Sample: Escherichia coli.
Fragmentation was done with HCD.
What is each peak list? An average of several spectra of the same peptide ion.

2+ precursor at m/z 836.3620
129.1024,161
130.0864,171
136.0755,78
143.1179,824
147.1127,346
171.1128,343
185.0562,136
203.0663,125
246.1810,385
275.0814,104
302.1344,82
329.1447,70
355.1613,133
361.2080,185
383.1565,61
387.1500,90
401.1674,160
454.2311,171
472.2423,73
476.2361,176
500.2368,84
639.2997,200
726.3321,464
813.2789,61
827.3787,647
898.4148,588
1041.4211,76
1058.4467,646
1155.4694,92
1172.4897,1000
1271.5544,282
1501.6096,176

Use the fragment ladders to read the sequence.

With m/z 836.3620 and charge 2+, the precursor has a neutral mass of 1670.709 Da.

The y ions, taken from the C-terminus, build up from water plus a proton (19.018):
y1 147.1127: +128.0949 = K
y2 246.1810: +99.0683 = V
y3 361.2080: +115.0270 = D
y4 476.2361: +115.0281 = D
y5 639.2997: +163.0636 = Y
y6 726.3321: +87.0324 = S
y7 827.3787: +101.0466 = T
y8 898.4148: +71.0361 = A
y(n) 1058.4467: +160.0319 = tentatively C + G, order unknown
y(n) 1172.4897: +114.0430 = N
y(n) 1271.5544: +99.0647 = V
y(n) 1501.6096: +230.0552 = a mass that would fit D + D
Step from the final y ion to the whole peptide (MH+): 170.11 = tentatively A + V, or G + L/I, order unknown

b ions: N-terminus first, starting mass one proton (1.007):
b2 171.1128: +170.1055 = tentatively A + V, or G + L/I, order unknown
b4 401.1674: +230.0546 = a mass that would fit D + D
b5 500.2368: +99.0694 = V

Partial sequence: [gap 170.1055][gap 230.0546]VN[gap 160.0319]ATSYDDVK.

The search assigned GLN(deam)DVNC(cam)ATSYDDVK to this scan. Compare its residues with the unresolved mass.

GL accounts for the 170.1055 gap (calc. 170.106).
N(deam)D accounts for the 230.0546 gap (calc. 230.054).
C(cam) accounts for the 160.0319 gap (calc. 160.031).
Total: 1670.709 Da calculated, 1670.709 Da from the precursor.

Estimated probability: 99%
Fragment ions: 1172.4897 (y10) | 143.1179 (a2) | 827.3787 (y7) | 1058.4467 (y9) | 898.4148 (y8) | 726.3321 (y6) | 246.1810 (y2) | 147.1127 (y1) | 171.1128 (b2) | 1271.5544 (y11) | 639.2997 (y5) | 361.2080 (y3) | 476.2361 (y4) | 1501.6096 (y13) | 130.0864 (y1-NH3) | 129.1024 (y1-H2O) | 401.1674 (b4) | 275.0814 (int(NC(cam))) | 1155.4694 (y10-NH3) | 500.2368 (b5) | 136.0755 (imm(Y)) | 1041.4211 (y9-NH3) | 472.2423 (a5) | 329.1447 (int(DVN)) | 383.1565 (b4-H2O)